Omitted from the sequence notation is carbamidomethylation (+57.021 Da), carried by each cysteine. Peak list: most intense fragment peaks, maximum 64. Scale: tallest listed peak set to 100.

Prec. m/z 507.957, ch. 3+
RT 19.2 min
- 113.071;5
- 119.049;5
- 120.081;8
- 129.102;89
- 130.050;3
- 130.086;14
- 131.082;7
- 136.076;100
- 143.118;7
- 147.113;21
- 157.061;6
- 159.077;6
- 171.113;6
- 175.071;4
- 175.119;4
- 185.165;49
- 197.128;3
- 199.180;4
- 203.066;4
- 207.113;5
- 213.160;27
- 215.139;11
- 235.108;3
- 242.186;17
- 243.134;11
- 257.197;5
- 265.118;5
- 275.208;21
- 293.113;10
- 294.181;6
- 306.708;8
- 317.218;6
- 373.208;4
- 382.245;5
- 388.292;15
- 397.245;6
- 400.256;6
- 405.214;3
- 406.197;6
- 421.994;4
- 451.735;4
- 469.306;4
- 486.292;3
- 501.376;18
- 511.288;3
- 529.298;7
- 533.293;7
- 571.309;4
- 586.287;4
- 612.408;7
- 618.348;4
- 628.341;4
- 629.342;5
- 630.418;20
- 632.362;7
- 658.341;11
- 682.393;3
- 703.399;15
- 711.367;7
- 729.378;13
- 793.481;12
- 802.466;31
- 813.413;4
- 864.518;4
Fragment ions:
mz,ion
147.113,y_1+
275.208,y_2+
388.292,y_3+
501.376,y_4+
630.418,y_5+
793.481,y_6+
397.245,y_6++
864.518,y_7+
618.348,y_10++
682.393,y_11++
159.077,b_2+
400.256,b_4+
529.298,b_5+
658.341,b_6+
729.378,b_7+
129.102,y_1-H2O+
130.086,y_1-NH3+
257.197,y_2-H2O+
612.408,y_5-H2O+
306.708,y_5-H2O++
382.245,b_4-H2O+
511.288,b_5-H2O+
711.367,b_7-H2O+
131.082,a_2+
207.113,internal AY-CO
215.139,internal LE-CO
235.108,internal AY
242.186,internal KL
243.134,internal LE
265.118,internal YE-CO
293.113,internal YE
406.197,internal YEI
136.076,imm Y
Call: GTKLEEAYEILKK
Probability: 0.99
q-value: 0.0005; Protein's organism: Acetivibrio thermocellus; Residues whose order the peaks leave open: G1-T2

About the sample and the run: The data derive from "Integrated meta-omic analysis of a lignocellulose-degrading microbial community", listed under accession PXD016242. Conditions of this sample: organism: SEM1b microbial consortium (Ruminiclostridium thermocellum, Coprothermobacter proteolyticus, Methanothermobacter thermautotrophicus and others); material: cells from culture; medium: spruce cellulose medium; time: 13 h. Proteins were subjected to digestion with trypsin. The instrument was Q Exactive, and the fragmentation method was HCD.